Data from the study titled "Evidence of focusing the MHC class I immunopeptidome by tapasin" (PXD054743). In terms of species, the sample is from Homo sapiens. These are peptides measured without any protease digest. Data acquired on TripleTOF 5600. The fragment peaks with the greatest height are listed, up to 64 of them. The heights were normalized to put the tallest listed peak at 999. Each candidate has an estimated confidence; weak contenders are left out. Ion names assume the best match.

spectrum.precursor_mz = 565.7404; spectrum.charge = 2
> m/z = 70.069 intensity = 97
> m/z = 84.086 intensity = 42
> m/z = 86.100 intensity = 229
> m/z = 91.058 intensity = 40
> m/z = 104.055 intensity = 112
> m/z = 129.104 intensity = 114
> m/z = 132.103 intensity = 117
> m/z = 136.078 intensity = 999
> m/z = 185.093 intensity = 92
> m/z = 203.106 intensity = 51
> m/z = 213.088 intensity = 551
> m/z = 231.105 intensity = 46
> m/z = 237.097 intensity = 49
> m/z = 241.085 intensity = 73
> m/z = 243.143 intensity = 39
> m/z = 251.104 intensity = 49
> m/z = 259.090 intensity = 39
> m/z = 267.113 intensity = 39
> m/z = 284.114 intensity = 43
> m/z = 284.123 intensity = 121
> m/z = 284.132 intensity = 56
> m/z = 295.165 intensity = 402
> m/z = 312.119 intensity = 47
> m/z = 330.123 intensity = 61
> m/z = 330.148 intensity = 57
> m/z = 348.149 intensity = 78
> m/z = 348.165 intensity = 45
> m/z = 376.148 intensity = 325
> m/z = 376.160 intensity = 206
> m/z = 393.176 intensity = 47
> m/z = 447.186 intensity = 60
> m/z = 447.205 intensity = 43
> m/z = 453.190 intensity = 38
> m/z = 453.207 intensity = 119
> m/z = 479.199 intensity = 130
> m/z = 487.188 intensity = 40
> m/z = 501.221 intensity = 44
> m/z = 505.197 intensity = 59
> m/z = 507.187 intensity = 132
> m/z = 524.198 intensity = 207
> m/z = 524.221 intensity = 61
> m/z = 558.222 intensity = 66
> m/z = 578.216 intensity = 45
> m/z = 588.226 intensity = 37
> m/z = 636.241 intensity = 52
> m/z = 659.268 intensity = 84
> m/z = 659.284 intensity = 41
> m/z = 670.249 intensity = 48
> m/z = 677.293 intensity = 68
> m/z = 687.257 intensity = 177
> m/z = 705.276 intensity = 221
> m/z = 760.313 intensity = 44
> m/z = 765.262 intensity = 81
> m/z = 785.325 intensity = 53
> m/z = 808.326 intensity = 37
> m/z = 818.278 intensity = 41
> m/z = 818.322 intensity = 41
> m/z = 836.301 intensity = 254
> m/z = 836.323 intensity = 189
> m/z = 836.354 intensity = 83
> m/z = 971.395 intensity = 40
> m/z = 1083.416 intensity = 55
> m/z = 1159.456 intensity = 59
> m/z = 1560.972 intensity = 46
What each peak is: 132.103 [y_1 +L], 295.165 [y_2 +Y], 259.090 [b_2 +EE], 330.123 [b_3 +A], 705.276 [b_6 +PDY], 836.323 [b_7 +M], 241.085 [b_2-H2O], 312.119 [b_3-H2O], 524.198 [b_5-H2O], 687.257 [b_6-H2O], 284.123 [int APD], 376.148 [int PDY], 447.186 [int APDY], 104.055 [immonium M], 136.078 [immonium Y]
Putative IDs:
1) EEAPDYMYL 99%
Modifications: none | Calculated monoisotopic mass: 1129.4638 Da | Precursor error: +2.2 ppm | Share of listed intensity explained: 45% | Cleavages seen: 5 of 8 | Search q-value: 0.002 | Protein: Casein kinase I isoform alpha (CSNK1A1, P48729) | Species: Homo sapiens | Neutral mass: 1129.466 Da